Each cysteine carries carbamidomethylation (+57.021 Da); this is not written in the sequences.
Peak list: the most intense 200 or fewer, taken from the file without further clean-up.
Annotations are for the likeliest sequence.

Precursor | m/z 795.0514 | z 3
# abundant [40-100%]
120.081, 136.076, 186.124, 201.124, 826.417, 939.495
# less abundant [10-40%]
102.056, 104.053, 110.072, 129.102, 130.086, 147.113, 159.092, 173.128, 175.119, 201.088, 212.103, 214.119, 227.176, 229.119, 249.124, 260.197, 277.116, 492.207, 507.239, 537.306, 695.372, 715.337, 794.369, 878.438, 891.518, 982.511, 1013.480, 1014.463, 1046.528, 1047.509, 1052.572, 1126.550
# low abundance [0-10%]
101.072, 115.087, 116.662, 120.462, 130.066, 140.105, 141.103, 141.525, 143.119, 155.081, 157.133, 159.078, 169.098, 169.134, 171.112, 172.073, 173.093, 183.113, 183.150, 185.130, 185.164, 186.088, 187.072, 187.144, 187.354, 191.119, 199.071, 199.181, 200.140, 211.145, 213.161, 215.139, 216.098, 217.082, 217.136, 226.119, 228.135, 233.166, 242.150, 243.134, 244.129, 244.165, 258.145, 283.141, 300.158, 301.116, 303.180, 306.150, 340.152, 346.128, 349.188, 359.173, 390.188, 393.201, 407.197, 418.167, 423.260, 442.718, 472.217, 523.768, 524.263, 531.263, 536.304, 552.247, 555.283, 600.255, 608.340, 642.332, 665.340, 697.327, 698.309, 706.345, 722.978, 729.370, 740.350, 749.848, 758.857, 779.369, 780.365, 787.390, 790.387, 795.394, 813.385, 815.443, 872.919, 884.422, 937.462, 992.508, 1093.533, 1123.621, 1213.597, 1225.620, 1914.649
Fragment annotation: 147.113: y1 +K | 260.197: y2 +L | 423.260: y3 +Y | 537.306: y4 +N | 608.340: y5 +A | 695.372: y6 +S | 826.417: y7 +M | 939.495: y8 +I | 1052.572: y9 +I | 1123.621: y10 +A | 214.119: b2 +NV | 715.337: b8 | 129.102: y1-18 | 130.086: y1-17 | 1126.550: y22-17(2+) | 283.141: b3-18 | 697.327: b8-18 | 698.309: b8-17 | 186.124: a2 | 258.145: int GVT | 102.056: E immonium | 104.053: M immonium | 136.076: Y immonium
Potential peptides:
1. NVSSGNGVTEDAEAIIMSANYLK - almost certain, 99%
Formula: C100H163N27O38S; Mass error: -2.1 ppm; Share of listed intensity explained: 42%; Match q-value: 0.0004; Protein: Lysophospholipase, putative (Tb08.11J15.160, D6XM23); Residues: 126-148

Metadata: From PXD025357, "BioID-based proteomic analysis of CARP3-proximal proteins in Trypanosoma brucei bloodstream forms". The sample is from Trypanosoma brucei. Sample details: material: cells; time: bloodstream form. enzyme=trypsin. MS/MS acquired on Q Exactive. Fragment peaks have been charge-reduced to 1+ wherever their charge could be determined.